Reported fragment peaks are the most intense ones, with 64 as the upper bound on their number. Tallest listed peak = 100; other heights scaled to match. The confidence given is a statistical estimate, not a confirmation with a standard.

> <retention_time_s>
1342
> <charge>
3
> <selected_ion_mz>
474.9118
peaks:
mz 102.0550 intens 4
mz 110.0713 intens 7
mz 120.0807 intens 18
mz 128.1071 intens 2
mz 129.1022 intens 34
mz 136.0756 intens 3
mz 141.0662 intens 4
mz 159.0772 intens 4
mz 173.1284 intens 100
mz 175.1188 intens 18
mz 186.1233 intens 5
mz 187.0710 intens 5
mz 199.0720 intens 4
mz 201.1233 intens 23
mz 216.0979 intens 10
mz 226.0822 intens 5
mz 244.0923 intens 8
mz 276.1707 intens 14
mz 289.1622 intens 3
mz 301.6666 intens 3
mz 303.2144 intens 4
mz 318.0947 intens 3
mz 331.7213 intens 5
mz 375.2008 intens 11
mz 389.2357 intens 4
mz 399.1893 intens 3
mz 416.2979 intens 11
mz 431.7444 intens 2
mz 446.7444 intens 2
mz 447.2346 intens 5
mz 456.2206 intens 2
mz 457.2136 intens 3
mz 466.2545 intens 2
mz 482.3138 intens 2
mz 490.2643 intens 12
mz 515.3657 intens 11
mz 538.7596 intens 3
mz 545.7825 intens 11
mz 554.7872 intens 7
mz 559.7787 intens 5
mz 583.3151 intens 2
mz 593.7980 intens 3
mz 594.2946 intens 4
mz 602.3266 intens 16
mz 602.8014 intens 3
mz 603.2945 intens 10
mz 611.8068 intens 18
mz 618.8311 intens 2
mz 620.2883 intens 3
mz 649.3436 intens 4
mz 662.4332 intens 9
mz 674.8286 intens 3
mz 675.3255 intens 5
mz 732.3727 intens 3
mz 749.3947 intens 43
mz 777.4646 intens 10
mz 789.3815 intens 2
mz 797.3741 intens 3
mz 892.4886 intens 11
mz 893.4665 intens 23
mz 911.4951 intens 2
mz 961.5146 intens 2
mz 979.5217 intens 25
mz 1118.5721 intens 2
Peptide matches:
1. SLNESDDFVLKR [0.99]
Monoisotopic mass: 1421.7151 Da
Explained intensity: 58%
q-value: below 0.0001
Taxon: Akkermansia muciniphila
Marked peaks: 175.1188 = y1, 303.2144 = y2, 416.2979 = y3, 515.3657 = y4, 662.4332 = y5, 331.7213 = y5^2+, 777.4646 = y6, 389.2357 = y6^2+, 892.4886 = y7, 446.7444 = y7^2+, 979.5217 = y8, 490.2643 = y8^2+, 554.7872 = y9^2+, 611.8068 = y10^2+, 201.1233 = b2, 961.5146 = y8-18, 545.7825 = y9-18^2+, 602.8014 = y10-18^2+, 603.2945 = y10-17^2+, 173.1284 = a2, 216.0979 = internal NE-28, 226.0822 = internal NE-18, 244.0923 = internal NE, 318.0947 = internal SDD, 102.0550 = Imm-E, 120.0807 = Imm-F

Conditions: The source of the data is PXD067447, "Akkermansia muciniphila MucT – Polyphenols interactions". The sample was sourced from Akkermansia muciniphila ATCC BAA-835. Sample details: strain: MucT (ATCC BAA-835); material: cells; medium: basal medium; treatment: vehicle control; time: 21 h. For digestion, trypsin was used. Which instrument and fragmentation? Orbitrap Exploris 480 and HCD.